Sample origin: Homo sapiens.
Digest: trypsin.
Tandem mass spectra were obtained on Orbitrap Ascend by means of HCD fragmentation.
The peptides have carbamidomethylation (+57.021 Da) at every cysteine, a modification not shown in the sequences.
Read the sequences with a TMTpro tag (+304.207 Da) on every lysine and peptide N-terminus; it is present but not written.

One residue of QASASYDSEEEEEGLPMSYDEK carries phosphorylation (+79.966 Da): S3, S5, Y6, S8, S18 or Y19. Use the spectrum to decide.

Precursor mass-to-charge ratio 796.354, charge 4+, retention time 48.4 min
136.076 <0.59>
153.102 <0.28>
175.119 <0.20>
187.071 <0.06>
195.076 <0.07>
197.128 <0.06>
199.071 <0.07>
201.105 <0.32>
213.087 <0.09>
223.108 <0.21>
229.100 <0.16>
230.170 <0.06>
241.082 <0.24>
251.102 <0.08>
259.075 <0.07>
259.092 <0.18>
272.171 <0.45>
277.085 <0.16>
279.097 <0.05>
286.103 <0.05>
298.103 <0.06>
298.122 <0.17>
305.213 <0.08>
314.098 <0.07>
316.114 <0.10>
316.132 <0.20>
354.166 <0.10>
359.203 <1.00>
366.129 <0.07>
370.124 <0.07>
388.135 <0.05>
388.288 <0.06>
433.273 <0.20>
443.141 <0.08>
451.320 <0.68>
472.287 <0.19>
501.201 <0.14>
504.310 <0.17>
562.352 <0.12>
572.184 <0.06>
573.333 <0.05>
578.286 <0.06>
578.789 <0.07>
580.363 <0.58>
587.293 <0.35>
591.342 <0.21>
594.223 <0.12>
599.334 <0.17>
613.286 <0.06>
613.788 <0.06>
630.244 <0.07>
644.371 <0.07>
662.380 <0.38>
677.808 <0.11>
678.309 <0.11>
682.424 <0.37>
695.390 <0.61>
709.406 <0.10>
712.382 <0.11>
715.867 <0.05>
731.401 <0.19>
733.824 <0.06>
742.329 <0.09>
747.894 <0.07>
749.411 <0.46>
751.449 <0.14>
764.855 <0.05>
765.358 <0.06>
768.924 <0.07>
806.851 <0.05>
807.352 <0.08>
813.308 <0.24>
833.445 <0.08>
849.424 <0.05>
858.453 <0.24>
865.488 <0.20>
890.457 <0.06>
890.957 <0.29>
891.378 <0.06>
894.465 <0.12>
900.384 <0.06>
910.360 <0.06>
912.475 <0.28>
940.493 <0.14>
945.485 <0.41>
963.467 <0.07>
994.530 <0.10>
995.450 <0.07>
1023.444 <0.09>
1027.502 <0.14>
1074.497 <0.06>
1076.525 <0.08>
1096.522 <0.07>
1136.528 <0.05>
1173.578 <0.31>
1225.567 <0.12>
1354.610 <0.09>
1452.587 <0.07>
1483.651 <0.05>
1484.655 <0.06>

Fits S8, not Y6: b6 at 912.475 and b7 at 1027.502. S8, not S5, is consistent with b5 at 749.411, b6 at 912.475 and b7 at 1027.502. Putting the modification on S8 matches b4 at 662.380, b5 at 749.411 and b6 at 912.475; putting it on S3 does not. The modification sits at S8, so the peptide is QASASYDS[Phospho]EEEEEGLPMSYDEK.

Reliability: confident
Peak assignments:
451.320 → y1
695.390 → y3
136.076 → immonium Y
580.363 → y2
749.411 → b5
945.485 → y5
662.380 → b4
587.293 → y7²⁺
201.105 → internal-PM-CO
1173.578 → y7
912.475 → b6
241.082 → internal-EE-H2O
858.453 → y4
223.108 → internal-SY-CO
591.342 → b3
316.132 → internal-PMS
433.273 → b1
731.401 → b5-H2O
259.092 → internal-EE
504.310 → b2
298.122 → internal-PMS-H2O
229.100 → internal-PM
1027.502 → b7
562.352 → y2-H2O
594.223 → internal-PMSYD
1225.567 → b9-H3PO4
894.465 → b6-H2O
316.114 → internal-EEG
1354.610 → b10-H3PO4
305.213 → intact tag
251.102 → internal-SY
1076.525 → y6
1096.522 → b8-H3PO4
578.789 → y7-H2O²⁺ iso1
366.129 → internal-SYD
644.371 → b4-H2O
370.124 → internal-EEE-H2O
1452.587 → b10
298.103 → internal-EEG-H2O
187.071 → internal-EG
1484.655 → b11-H3PO4 iso1
578.286 → y7-H2O²⁺
388.135 → internal-EEE
279.097 → internal-YD
573.333 → b3-H2O
1483.651 → b11-H3PO4